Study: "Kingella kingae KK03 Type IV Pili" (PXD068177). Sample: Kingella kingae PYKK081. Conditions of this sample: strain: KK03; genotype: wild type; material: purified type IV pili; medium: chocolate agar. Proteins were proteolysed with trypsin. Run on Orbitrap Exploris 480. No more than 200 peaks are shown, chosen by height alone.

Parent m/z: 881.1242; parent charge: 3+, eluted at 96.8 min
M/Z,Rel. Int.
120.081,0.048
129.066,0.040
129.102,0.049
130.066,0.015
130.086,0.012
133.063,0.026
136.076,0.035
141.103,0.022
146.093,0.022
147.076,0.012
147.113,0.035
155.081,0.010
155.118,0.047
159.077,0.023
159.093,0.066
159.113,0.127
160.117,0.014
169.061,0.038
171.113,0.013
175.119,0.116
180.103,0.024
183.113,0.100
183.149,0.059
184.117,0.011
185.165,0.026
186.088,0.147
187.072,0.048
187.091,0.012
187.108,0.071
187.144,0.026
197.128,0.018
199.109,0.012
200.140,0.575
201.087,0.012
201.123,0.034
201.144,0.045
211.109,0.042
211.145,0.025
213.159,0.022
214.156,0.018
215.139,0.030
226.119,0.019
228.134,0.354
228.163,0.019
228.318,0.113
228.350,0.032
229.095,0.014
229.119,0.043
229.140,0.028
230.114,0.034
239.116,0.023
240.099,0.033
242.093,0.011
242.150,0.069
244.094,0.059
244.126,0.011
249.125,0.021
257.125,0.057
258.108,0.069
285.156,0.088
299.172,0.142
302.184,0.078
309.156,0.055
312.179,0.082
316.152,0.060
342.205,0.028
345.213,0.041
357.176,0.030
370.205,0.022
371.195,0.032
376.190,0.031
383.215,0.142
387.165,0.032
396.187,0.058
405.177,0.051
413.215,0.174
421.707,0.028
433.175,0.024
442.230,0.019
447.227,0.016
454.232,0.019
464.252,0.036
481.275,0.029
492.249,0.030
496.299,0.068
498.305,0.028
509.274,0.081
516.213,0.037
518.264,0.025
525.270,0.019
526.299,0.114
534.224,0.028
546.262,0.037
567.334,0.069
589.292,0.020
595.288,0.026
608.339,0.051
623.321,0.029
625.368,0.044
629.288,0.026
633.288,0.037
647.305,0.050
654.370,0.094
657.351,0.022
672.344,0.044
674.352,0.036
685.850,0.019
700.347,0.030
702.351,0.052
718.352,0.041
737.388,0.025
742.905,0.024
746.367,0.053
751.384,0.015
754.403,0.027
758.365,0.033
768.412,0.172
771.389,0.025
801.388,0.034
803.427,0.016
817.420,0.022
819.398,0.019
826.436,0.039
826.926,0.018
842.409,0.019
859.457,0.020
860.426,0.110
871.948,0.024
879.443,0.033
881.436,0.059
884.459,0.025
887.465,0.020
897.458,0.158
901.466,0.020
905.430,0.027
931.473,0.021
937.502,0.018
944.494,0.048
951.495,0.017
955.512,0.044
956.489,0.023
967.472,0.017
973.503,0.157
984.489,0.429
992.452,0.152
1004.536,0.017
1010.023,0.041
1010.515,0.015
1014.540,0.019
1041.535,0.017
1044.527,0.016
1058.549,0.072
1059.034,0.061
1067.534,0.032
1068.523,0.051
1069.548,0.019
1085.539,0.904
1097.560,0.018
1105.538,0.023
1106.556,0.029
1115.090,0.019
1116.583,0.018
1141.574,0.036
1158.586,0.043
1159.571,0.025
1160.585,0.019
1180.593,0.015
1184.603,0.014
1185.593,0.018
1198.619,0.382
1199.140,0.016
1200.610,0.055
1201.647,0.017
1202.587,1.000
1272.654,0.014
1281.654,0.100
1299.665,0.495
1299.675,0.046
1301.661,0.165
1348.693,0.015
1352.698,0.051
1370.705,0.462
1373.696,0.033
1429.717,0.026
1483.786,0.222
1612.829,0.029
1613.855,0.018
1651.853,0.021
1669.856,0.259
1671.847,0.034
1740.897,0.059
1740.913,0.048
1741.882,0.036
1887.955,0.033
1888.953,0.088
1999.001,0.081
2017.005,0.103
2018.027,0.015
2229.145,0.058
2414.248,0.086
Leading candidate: NLGQLVEFAGELATLTSENSALAHR (prob. 99%)
Calculated monoisotopic mass: 2640.3507 Da | Precursor mass error: +0.0 ppm | Bonds covered: 23 of 24 | Protein: LysM domain/BON superfamily protein (NCTC10529_01113, A0AAX2J3G1) | Taxon: Kingella kingae | Measured neutral mass: 2640.351 Da | Order taken from the database: N1-L2
What each peak is:
y1 175.12
y2 312.18
y3 383.22
y4 496.30
y5 567.33
y6 654.37
y7 768.41
y8 897.46
y9 984.49
y10 1085.54
y11 1198.62
y12 1299.67
y13 1370.71
y13++ 685.85
y14 1483.79
y15 1612.83
y16 1669.86
y17 1740.90
y18 1887.96
y18++ 944.49
y19 2017.01
y20++ 1058.55
y21 2229.15
y21++ 1115.09
y23 2414.25
b2 228.13
b3 285.16
b4 413.22
b5 526.30
b6 625.37
b7 754.40
b11 1158.59
y7-NH3 751.38
y8-H2O 879.44
y9-NH3 967.47
y10-H2O 1067.53
y12-H2O 1281.65
y13-H2O 1352.70
y16-H2O 1651.85
y16-NH3++ 826.93
y19-H2O 1999.00
y21-NH3++ 1106.56
b2-NH3 211.11
b4-NH3 396.19
b5-NH3 509.27
b6-NH3 608.34
b7-NH3 737.39
b8-NH3 884.46
a2 200.14
a5 498.31
int(AG) 129.07
int(SA) 159.08
int(GE-H2O) 169.06
int(LG) 171.11
int(LV-CO) 185.17
int(GQ) 186.09
int(GE) 187.07
int(TL-CO) 187.14
int(TL-H2O) 197.13
int(VE-CO) 201.12
int(LV) 213.16
int(QL-CO) 214.16
int(TL) 215.14
int(VE) 229.12
int(AGE-H2O) 240.10
int(QL) 242.15
int(EN) 244.09
int(AGE) 258.11
int(LGQ) 299.17
int(LVE) 342.21
int(AGEL) 371.20
int(VEF) 376.19
int(EFAG) 405.18
int(VEFA) 447.23
Imm-F 120.08
int(GQ) 13C 187.09
a2 13C 201.14